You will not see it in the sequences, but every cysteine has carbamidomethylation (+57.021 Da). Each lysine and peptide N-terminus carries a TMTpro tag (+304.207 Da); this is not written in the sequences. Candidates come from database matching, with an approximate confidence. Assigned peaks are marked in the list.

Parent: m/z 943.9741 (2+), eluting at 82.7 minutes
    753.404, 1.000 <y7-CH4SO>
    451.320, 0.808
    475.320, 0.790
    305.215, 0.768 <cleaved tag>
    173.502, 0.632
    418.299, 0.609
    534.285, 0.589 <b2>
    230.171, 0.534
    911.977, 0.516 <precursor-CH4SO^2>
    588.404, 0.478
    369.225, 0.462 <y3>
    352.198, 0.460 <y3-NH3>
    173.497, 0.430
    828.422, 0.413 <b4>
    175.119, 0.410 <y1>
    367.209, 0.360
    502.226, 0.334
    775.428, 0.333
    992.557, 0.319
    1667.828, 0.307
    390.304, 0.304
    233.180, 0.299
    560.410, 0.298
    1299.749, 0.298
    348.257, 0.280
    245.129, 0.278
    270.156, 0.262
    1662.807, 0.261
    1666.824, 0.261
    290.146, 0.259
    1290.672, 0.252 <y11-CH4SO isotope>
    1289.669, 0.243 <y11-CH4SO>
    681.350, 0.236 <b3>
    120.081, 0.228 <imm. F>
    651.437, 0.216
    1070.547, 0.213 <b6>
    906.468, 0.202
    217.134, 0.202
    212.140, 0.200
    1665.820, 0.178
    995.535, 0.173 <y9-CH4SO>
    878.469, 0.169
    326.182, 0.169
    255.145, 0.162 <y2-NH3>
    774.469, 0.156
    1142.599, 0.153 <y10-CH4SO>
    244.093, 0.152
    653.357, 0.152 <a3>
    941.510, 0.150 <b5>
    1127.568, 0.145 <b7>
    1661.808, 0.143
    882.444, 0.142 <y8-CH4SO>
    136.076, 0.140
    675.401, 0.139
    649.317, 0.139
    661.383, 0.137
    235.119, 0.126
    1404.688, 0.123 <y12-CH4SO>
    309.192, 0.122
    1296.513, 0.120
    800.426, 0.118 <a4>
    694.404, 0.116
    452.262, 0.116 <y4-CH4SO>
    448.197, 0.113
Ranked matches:
1. NDFFLEGPFM[Oxidation]PPR (prob. 99%)
Modified residues: oxidation on M10
Molecular formula: C82[13C]7H128N18[15N]2O23S
Calculated mass: 1885.9357 Da
Precursor error: -1.1 ppm
Neutral mass: 1885.934 Da
Order taken from the database: N1-D2, P8-M10

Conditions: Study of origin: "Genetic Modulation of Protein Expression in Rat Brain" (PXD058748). Sample from Rattus norvegicus. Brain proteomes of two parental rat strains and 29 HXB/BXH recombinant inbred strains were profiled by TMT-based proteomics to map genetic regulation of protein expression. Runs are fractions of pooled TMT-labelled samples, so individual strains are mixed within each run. Sample details: material: whole brain. The proteins underwent trypsin digestion. The instrument was Orbitrap Fusion, and the fragmentation method was HCD.